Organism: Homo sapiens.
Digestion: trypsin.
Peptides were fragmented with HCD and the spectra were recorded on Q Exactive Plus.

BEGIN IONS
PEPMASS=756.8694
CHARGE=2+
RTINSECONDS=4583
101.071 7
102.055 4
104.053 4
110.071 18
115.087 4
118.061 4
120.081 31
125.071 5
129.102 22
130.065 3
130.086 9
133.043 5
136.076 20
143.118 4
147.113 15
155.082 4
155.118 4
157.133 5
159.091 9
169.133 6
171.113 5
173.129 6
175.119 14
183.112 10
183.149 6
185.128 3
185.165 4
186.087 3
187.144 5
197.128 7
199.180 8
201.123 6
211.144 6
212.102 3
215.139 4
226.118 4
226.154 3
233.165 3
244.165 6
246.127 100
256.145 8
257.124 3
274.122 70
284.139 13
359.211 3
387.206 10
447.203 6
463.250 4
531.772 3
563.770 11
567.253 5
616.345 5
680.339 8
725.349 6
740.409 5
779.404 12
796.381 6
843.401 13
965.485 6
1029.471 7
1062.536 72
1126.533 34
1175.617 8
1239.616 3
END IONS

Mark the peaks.
246.13 a2
1062.54 y9-CH4SO
274.12 b2
1126.53 y9
136.08 immonium Y
175.12 y1
843.40 y7
284.14 int. PW
779.40 y7-CH4SO
563.77 y9++
387.21 b3
159.09 immonium W
256.15 int. PW-CO
1175.62 y10-CH4SO
680.34 y6
1029.47 y8
965.49 y8-CH4SO
211.14 int. IP
183.15 int. IP-CO
447.20 int. PWY
133.04 a1
567.25 y5
104.05 immonium M
1239.62 y10
531.77 y9-CH4SO++
359.21 a3

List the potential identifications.
C[Carbamidomethyl]IIPWYIM[Oxidation]TSGR
Certainty: 99%

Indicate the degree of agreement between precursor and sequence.
theoretical_mz=756.8705; error=-1.5 ppm.

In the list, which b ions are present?
b2 and b3.

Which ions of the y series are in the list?
y1, y5, y6, y7, y8, y9 and y10.